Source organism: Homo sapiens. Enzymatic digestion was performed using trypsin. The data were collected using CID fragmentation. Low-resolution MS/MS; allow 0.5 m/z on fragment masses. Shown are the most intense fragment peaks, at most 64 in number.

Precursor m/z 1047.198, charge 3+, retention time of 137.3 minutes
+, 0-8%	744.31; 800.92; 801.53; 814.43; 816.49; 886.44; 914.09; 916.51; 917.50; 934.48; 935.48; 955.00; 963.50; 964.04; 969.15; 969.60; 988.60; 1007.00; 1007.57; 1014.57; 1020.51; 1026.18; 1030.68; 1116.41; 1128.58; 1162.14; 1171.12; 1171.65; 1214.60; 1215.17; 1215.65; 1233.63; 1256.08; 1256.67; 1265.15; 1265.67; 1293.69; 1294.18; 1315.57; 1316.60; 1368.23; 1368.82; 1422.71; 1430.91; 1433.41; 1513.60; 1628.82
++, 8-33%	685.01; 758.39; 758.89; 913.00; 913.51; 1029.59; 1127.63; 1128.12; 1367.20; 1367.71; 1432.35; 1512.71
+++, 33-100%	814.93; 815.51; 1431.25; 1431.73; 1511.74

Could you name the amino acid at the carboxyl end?
The residue is tyrosine (Y).

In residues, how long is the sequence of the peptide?
Length: 26 residues.

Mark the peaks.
[(886.44, "y8+"), (1014.57, "y9+"), (1315.57, "y12+"), (1511.74, "y14+"), (988.60, "b6+"), (685.01, "b10++"), (758.39, "b11++"), (1628.82, "b12+"), (814.93, "b12++"), (913.00, "b14++"), (963.50, "b15++"), (1171.12, "b19++"), (1265.15, "b21++"), (1293.69, "b22++"), (1367.20, "b23++"), (1431.73, "b24++"), (1127.63, "y10+ or b18++"), (1316.60, "y12+ isotope"), (1512.71, "y14+ isotope")]

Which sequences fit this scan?
* (tmtpro)-VVQELDHGGEFIPVTSLQSSTGFQPY (99%)

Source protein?
Gasdermin-D (GSDMD, P57764), residues 12 to 37.

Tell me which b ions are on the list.
b6, b10, b11, b12, b14, b15, b19, b21, b22, b23 and b24.

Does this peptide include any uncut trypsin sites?
Count: 0.

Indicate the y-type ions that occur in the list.
y8, y9, y12 and y14.